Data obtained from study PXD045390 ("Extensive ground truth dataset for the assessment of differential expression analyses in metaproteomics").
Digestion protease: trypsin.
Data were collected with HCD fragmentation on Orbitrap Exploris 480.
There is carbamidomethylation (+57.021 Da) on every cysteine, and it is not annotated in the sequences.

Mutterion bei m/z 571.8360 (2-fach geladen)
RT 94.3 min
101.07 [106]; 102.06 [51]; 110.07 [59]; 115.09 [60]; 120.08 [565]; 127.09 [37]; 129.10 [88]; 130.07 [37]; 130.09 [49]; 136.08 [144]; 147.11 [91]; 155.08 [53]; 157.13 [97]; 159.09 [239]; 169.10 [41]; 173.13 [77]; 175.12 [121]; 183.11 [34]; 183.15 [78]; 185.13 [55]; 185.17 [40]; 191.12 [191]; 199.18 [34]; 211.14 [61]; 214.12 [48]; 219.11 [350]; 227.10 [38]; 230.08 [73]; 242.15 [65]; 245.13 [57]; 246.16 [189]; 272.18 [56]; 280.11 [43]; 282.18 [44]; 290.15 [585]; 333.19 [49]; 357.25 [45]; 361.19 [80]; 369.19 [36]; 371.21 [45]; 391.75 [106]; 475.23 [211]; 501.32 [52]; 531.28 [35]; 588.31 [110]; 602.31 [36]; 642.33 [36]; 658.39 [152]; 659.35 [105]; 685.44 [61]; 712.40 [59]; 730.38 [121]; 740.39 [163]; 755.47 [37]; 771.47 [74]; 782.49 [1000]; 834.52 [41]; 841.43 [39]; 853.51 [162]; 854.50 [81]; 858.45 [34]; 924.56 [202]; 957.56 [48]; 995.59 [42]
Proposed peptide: FAAAPLAALAAR
Est. probability: 0.99
Other possibilities: none in contention
PTMs: none
Elemental formula: C53H87N15O13
Calculated monoisotopic mass: 1141.6608 Da
Matched intensity: 56%
Bonds covered: 8 of 11
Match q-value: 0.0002
Residues the ladder does not order: L6-A7, A8-A10
Assignments:
- Imm-F, 120.08
- int. LA-CO, 157.13
- int. AP, 169.10
- y1, 175.12
- int. PL-CO, 183.15
- int. LA, 185.13
- a2, 191.12
- int. PL, 211.14
- int. AAA, 214.12
- b2, 219.11
- y2, 246.16
- int. APL, 282.18
- b3, 290.15
- a4, 333.19
- b4, 361.19
- y8^2, 391.75
- y5, 501.32
- y7, 685.44
- y8, 782.49
- y10, 924.56
- y11, 995.59
Probably mixed in: NRWPSVLQAALGGDAR (3+), giving y5 475.23, y6 588.31, y7 659.35, y8 730.38, b6 740.39, y9 858.45